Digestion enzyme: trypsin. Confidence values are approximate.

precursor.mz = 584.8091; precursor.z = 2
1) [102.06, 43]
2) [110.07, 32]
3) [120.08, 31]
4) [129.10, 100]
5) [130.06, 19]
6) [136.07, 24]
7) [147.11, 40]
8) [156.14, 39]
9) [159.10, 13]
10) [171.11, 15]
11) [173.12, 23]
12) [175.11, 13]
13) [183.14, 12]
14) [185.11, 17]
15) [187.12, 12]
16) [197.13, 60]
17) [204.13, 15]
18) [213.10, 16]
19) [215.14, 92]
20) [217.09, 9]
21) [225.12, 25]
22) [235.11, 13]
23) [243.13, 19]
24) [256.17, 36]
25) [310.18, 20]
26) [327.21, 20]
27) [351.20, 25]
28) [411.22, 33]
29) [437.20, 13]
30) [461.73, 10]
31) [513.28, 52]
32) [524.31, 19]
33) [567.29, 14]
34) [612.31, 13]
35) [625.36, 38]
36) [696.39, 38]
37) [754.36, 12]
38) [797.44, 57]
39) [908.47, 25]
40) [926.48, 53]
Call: ELETATLTYK, secure, 99%
Calculated monoisotopic mass: 1167.6023 Da
Mass error: +1.1 ppm
Explained intensity: 42%
Residues whose order the peaks leave open: E1-L2, Y9-K10
Matched peaks:
m/z 102.06: a1
m/z 136.07: imm Y
m/z 215.14: a2
m/z 225.12: b2-H2O
m/z 243.13: b2
m/z 310.18: y2
m/z 411.22: y3
m/z 524.31: y4
m/z 625.36: y5
m/z 696.39: y6
m/z 797.44: y7
m/z 908.47: y8-H2O
m/z 926.48: y8